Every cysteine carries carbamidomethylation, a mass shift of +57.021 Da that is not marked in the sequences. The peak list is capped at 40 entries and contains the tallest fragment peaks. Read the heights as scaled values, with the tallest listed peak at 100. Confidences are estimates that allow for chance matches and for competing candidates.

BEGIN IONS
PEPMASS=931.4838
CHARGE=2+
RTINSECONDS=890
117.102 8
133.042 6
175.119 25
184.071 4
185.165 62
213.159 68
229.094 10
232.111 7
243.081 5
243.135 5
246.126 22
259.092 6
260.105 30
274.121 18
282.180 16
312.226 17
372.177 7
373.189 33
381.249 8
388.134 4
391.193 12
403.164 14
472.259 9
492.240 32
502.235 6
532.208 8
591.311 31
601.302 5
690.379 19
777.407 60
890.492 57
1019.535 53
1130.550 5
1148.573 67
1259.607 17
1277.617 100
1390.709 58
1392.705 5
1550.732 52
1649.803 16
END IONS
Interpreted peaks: 175.119 y1 | 391.193 y3 | 492.240 y4 | 591.311 y5 | 690.379 y6 | 777.407 y7 | 890.492 y8 | 1019.535 y9 | 1148.573 y10 | 1277.617 y11 | 1390.709 y12 | 1550.732 y13 | 1649.803 y14 | 213.159 b2 | 312.226 b3 | 472.259 b4 | 1259.607 y11-18 | 185.165 a2 | 232.111 internal VC-28 | 243.135 internal LE | 246.126 internal CL-28 | 259.092 internal EE | 260.105 internal VC | 274.121 internal CL | 372.177 internal LEE | 373.189 internal IVC | 388.134 internal EEE | 403.164 internal CLE | 502.235 internal VCLE | 532.208 internal CLEE | 133.042 imm. C(cam)
What it could be:
* VIVCLEEELSVVTSER (prob. 99%)
Modifications: only the fixed ones
Calculated monoisotopic mass: 1860.9503 Da
Intensity explained: 93%
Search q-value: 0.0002
Stretches of unproven order: V1-I2, S14-E15

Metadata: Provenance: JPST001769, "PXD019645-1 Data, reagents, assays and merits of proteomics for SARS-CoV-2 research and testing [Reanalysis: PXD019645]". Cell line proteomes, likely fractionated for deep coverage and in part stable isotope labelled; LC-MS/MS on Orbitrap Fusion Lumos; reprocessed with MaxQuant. Protease: trypsin. The spectra were recorded on Orbitrap Fusion Lumos.